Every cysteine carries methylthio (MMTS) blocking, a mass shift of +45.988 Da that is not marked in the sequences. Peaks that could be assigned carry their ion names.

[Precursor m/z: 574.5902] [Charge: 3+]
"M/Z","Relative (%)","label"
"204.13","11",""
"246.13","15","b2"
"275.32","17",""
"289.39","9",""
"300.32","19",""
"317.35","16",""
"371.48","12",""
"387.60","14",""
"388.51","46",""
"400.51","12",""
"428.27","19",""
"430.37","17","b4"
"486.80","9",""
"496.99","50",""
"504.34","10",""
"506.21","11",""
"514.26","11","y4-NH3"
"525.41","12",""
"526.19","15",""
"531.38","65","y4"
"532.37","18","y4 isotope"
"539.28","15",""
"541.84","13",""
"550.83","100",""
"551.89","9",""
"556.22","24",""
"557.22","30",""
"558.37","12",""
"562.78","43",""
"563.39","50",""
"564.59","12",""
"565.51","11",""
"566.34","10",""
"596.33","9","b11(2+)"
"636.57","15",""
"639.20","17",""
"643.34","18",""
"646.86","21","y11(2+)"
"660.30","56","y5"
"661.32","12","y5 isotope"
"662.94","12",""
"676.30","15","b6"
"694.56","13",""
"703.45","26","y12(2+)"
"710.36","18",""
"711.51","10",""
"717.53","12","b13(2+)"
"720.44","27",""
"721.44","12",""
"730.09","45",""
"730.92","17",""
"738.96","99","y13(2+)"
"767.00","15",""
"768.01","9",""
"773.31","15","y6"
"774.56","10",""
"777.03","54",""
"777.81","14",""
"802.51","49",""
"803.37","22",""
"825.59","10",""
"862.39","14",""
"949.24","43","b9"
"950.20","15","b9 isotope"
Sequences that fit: {"NMAIDMGSELENQNR": "99%"}
Calculated monoisotopic mass: 1720.7509 Da
Intensity explained: 31%
Cleavages seen: 8 of 14
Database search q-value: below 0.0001
Protein's organism: Bemisia tabaci
Precursor neutral mass: 1720.749 Da
Order taken from the database: N1-M2, D5-M6, G7-E9, N12-Q13, N14-R15

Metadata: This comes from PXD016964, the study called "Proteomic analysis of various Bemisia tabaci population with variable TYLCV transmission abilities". Organism(s): Bemisia tabaci. Recorded for this sample: material: whole adult insects; medium: cotton seedlings. Protease: trypsin. Measurements were performed with LTQ Orbitrap Velos as the instrument. Fragments were measured at unit resolution, so match them within 0.5 m/z.